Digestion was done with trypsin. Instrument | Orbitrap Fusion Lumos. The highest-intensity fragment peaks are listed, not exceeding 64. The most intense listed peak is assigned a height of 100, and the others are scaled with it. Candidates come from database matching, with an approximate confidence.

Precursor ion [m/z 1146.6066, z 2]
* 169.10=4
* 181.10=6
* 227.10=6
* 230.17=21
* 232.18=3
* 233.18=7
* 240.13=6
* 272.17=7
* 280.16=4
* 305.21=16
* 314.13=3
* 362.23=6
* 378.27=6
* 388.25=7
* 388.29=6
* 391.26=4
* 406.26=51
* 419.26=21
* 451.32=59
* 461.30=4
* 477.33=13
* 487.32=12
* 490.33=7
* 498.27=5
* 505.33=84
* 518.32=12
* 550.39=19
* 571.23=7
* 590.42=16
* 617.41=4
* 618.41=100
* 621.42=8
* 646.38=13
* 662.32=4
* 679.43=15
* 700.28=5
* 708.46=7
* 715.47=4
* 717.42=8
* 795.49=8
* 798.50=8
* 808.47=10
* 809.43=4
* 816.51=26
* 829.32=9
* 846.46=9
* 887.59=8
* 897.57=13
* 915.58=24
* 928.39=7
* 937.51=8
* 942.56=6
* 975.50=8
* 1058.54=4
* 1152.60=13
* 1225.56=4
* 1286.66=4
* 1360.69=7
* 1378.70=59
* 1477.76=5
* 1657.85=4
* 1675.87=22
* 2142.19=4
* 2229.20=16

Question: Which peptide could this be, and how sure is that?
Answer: (tmtpro)-NVQAEEM(ox)VEFSSGLK(tmtpro)
Est. probability: 99%
Competing matches: none close

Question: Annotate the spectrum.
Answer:
intact tag 305.21
a(1)+ 391.26
b(1)+ 419.26
y(1)+ 451.32
a(2)+ 490.33
b(2)+ 518.32
y(3)+ 621.42
b(3)+ 646.38
y(4)+ 708.46
b(4)+ 717.42
y(5)+ 795.49
b(5)+ 846.46
y(6)+ 942.56
b(6)+ 975.50
b(7)-CH4SO+ 1058.54
b(9)-CH4SO+ 1286.66